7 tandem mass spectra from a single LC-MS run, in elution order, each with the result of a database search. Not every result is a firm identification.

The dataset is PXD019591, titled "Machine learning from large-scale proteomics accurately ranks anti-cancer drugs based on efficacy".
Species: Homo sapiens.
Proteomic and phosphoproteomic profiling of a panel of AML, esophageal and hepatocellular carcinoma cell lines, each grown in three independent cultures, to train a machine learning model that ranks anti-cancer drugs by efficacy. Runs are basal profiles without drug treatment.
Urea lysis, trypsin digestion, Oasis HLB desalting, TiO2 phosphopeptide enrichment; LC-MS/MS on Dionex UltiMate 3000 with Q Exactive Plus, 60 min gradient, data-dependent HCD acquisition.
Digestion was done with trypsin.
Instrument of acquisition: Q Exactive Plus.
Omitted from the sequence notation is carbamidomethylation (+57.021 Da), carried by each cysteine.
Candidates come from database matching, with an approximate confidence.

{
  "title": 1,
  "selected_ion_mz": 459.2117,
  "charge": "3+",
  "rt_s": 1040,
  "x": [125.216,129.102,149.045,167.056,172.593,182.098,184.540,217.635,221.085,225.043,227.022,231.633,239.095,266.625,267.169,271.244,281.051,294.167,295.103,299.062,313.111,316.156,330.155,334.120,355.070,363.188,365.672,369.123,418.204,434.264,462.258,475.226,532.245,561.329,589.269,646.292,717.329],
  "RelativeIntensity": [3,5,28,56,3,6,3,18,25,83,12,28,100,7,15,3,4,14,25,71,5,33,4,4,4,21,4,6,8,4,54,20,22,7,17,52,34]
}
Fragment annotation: 182.098: b3-H3PO4 2+, 231.633: b4-H3PO4 2+, 266.625: y6 2+, 294.167: b2, 330.155: b5 2+, 363.188: b3-H3PO4, 365.672: b6 2+, 418.204: y4, 462.258: b4-H3PO4, 475.226: y5, 532.245: y6, 561.329: b5-H3PO4, 589.269: y7, 646.292: y8, 717.329: y9
Potential peptides:
  RHS[Phospho]VVAGGGGGEGR | 99%
Mods: phosphorylation on S3 | Mass error: -1.5 ppm | Measured neutral mass: 1374.613 Da

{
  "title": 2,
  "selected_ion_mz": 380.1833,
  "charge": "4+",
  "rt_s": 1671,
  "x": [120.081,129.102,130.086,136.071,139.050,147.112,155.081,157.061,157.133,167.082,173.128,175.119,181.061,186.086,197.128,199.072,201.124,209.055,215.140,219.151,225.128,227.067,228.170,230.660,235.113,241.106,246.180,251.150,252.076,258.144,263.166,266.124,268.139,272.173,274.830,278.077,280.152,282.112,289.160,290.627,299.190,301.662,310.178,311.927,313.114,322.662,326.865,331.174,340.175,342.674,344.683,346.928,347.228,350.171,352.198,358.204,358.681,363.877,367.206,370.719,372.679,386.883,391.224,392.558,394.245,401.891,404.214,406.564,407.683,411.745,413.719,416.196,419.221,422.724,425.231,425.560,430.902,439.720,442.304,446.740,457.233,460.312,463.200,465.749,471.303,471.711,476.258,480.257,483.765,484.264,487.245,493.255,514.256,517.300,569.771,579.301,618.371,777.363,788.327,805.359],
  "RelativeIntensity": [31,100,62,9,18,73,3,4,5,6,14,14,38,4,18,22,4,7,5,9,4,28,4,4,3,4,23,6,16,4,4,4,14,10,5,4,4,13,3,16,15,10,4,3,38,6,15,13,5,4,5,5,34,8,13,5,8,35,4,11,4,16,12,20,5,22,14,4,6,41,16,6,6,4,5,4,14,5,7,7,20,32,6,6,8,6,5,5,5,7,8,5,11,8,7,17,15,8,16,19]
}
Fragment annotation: 129.102: y1-H2O, 130.086: y1-NH3, 147.112: y1, 227.067: b2-H2O, 228.170: y2-H2O, 230.660: y4 2+, 246.180: y2, 266.124: internal-GAH, 274.830: y8 3+, 299.190: y5 2+, 326.865: y9 3+, 347.228: y3, 352.198: internal-HLT, 411.745: y8 2+, 442.304: y4-H2O, 460.312: y4, 476.258: internal-PGAHL
Potential peptides:
  EDS[Phospho]QRPGAHLTVK | 99%
Mods: phosphorylation on S3 | Mass error: +0.4 ppm | Measured neutral mass: 1516.704 Da

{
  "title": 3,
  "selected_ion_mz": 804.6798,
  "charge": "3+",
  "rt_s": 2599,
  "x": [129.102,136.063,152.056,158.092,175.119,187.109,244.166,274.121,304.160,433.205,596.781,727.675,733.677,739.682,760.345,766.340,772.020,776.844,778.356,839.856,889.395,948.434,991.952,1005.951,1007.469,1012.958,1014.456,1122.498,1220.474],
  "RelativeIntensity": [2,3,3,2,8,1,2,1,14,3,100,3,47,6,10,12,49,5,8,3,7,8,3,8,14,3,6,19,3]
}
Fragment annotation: 158.092: y1-NH3, 175.119: y1, 304.160: y2, 433.205: y3, 596.781: y9 2+, 760.345: y6, 766.340: y19 3+, 772.020: precursor-H3PO4 3+, 776.844: y12 2+, 839.856: y14-H3PO4 2+, 889.395: y7, 1005.951: b18-H3PO4 2+, 1007.469: b10-H3PO4, 1122.498: b11-H3PO4, 1220.474: b11
Potential peptides:
  DGPPLRGS[Phospho]NMDFREPTEEER | 90%
Mods: phosphorylation on S8 | Mass error: -1.5 ppm | Measured neutral mass: 2411.018 Da

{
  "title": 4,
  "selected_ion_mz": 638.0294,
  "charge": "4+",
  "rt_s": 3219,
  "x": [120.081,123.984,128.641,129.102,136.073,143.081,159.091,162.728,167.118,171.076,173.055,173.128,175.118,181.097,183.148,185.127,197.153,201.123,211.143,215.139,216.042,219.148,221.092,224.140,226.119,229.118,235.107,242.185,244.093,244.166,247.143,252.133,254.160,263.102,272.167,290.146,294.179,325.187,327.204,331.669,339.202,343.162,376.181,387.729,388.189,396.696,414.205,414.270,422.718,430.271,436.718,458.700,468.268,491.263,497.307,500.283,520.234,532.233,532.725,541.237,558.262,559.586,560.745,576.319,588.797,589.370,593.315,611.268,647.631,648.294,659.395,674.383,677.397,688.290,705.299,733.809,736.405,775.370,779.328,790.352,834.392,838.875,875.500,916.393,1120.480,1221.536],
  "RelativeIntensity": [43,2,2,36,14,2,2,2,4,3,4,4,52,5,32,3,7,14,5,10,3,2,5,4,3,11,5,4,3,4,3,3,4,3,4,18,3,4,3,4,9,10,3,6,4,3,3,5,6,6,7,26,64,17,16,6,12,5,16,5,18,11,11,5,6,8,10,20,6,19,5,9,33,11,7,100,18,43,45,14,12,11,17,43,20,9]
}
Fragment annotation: 120.081: imm F, 175.118: y1, 183.148: internal-PL-CO, 211.143: internal-PL, 215.139: internal-LT, 242.185: b2, 290.146: y2, 325.187: internal-PLGG, 388.189: b7-H3PO4 2+, 414.270: b4, 436.718: b8-H3PO4 2+, 458.700: y7 2+, 497.307: b5-H3PO4, 520.234: y4, 532.233: y8 2+, 559.586: y15 3+, 560.745: y9 2+, 611.268: y10 2+, 648.294: y5, 705.299: y12 2+, 733.809: y13 2+, 775.370: b7-H3PO4, 779.328: y6, 790.352: y14 2+, 838.875: y15 2+, 916.393: y7, 1120.480: y9, 1221.536: y10
Potential peptides:
  KLTAT[Phospho]PT[Phospho]PLGGMTGFHMQTEDR | 95%
Mods: phosphorylation on T5 and phosphorylation on T7 | Mass error: -0.3 ppm | Measured neutral mass: 2548.088 Da

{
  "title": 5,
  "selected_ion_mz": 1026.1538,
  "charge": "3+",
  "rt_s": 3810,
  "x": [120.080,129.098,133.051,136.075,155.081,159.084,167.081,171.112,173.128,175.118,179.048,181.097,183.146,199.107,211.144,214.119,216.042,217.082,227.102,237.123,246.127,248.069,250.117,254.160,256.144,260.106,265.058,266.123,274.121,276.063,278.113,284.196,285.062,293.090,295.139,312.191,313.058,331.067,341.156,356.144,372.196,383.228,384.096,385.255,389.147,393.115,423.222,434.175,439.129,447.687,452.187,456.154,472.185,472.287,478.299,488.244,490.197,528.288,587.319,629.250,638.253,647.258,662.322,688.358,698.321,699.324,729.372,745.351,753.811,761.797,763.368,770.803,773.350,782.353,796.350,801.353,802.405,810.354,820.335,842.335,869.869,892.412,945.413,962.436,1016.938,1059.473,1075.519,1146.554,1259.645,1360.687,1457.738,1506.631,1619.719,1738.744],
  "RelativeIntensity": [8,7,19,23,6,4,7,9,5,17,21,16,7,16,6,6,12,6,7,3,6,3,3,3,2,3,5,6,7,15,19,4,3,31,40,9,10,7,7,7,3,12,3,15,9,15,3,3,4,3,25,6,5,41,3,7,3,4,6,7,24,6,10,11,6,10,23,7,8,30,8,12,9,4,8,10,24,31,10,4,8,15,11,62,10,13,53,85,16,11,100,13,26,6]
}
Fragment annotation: 136.075: imm Y, 171.112: internal-PT-CO, 175.118: y1, 181.097: internal-PT-H2O, 199.107: internal-PT, 211.144: internal-PL, 214.119: internal-VN, 216.042: imm Y(ph), 217.082: internal-TD, 246.127: internal-LC-CO, 266.123: b5-H2O 2+, 274.121: internal-LC, 312.191: internal-PLT, 313.058: internal-SY[Phospho]-H2O, 331.067: internal-SY[Phospho], 383.228: internal-PTIA, 385.255: y3, 434.175: b4-H2O, 452.187: b4, 472.287: y4, 587.319: y5, 638.253: b11-H2O 2+, 647.258: b11 2+, 662.322: b6, 688.358: y6, 729.372: y13 2+, 745.351: b7-H2O, 753.811: b13 2+, 763.368: b7, 801.353: b14-H2O 2+, 802.405: y7, 810.354: b14 2+, 892.412: b8, 945.413: y8-NH3, 962.436: y8, 1075.519: y9, 1146.554: y10, 1259.645: y11, 1360.687: y12, 1457.738: y13, 1506.631: b13, 1619.719: b14
Potential peptides:
  ADHQPLTEASY[Phospho]VNLPTIALCNTDSPLR | 95%
Mods: phosphorylation on Y11 | Mass error: +0.7 ppm | Measured neutral mass: 3075.440 Da

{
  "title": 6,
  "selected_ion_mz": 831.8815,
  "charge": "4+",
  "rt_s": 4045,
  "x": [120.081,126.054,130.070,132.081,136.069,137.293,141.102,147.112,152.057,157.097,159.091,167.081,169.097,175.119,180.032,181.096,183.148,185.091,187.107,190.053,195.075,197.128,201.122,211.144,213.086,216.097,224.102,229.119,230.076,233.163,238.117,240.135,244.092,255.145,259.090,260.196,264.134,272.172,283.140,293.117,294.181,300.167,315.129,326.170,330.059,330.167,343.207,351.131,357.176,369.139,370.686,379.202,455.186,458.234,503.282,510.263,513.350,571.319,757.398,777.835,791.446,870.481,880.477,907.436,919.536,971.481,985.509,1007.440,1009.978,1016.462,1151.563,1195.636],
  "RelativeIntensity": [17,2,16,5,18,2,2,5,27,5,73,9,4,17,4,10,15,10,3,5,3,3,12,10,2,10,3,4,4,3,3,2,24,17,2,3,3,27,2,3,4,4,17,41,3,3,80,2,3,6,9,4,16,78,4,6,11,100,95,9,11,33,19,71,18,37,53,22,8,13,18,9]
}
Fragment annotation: 141.102: internal-AP-CO, 157.097: internal-PS-CO, 159.091: imm W, 167.081: internal-PS-H2O, 169.097: internal-AP, 175.119: y1, 183.148: internal-PI-CO, 185.091: internal-PS, 201.122: internal-ID-CO, 211.144: internal-PI, 216.097: a2, 229.119: internal-ID, 244.092: b2, 255.145: y2-NH3, 272.172: y2, 283.140: internal-GPGA, 315.129: b3, 326.170: internal-PID, 343.207: y3, 369.139: b4-NH3, 370.686: y6-NH3 2+, 379.202: y6 2+, 455.186: b5-H3PO4, 458.234: y4, 571.319: y5, 757.398: y6, 870.481: y7, 985.509: y8, 1195.636: y10
Potential peptides:
  NEAAS[Phospho]PGSGGGGGGLGPGAHGYGPSPIDLWLDAPR | 70%
  NEAASPGS[Phospho]GGGGGGLGPGAHGYGPSPIDLWLDAPR | 10%
  NEAASPGSGGGGGGLGPGAHGYGPS[Phospho]PIDLWLDAPR | 5%
These differ only in where the modification sits.
Measured neutral mass: 3323.497 Da

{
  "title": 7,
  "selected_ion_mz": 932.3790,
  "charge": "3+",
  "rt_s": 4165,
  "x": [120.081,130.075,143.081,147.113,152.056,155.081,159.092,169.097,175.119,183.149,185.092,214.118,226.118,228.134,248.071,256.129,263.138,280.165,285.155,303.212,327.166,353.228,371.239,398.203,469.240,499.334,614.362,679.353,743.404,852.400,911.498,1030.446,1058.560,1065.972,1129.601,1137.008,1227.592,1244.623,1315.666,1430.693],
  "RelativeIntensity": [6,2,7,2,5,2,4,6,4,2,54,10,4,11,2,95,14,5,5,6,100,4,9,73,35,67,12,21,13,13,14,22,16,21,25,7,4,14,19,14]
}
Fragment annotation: 120.081: imm F, 143.081: internal-AA, 147.113: y1, 159.092: imm W, 185.092: b2, 214.118: internal-AAA, 228.134: a3, 256.129: b3, 285.155: internal-AAAA, 303.212: y2, 327.166: b4, 353.228: internal-PVR, 398.203: b5, 469.240: b6, 499.334: y4, 614.362: y5, 743.404: y6, 852.400: y15-H3PO4 2+, 911.498: y8-H3PO4, 1058.560: y9-H3PO4, 1129.601: y10-H3PO4, 1244.623: y11-H3PO4, 1315.666: y12-H3PO4, 1430.693: y13-H3PO4
Potential peptides:
  [Acetyl]-AAAAAAAGDS[Phospho]DSWDADAFS[Phospho]VEDPVRK | 95%
Mods: acetylation on the N-terminus, phosphorylation on S10 and phosphorylation on S19 | Mass error: -0.3 ppm | Measured neutral mass: 2794.115 Da